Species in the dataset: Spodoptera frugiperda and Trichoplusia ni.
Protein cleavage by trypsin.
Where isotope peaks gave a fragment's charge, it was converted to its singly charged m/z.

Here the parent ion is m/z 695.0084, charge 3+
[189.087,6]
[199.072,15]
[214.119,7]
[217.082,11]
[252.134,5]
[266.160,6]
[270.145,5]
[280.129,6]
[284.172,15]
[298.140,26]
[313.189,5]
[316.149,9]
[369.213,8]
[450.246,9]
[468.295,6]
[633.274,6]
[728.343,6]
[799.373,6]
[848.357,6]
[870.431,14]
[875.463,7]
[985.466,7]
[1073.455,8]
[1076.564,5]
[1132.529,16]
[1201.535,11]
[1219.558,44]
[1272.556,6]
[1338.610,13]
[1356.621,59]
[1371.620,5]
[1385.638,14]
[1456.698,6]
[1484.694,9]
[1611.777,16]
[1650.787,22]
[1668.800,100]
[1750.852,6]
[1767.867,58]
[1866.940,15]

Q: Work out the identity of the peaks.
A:
ion	m/z
a2	189.087
b2-H2O	199.072
VGG internal	214.119
b2	217.082
y2-H2O	266.160
y2	284.172
b3-H2O	298.140
VVGG internal	313.189
b3	316.149
y4	468.295
y13^2	728.343
y8	870.431
y9	985.466
y10	1132.529
y11	1219.558
y12-H2O	1338.610
y12	1356.621
y15	1611.777
y16-H2O	1650.787
y16	1668.800
y17-NH3	1750.852
y17	1767.867
y18	1866.940

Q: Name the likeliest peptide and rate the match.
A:
1) ESVVGGVVHSFDGTEDALHK (99%)

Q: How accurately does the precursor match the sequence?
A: The calculated value is m/z 695.0079, and the resulting error is +0.8 ppm.

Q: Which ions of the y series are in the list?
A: y2, y4, y8, y9, y10, y11, y12, y13, y15, y16, y17 and y18.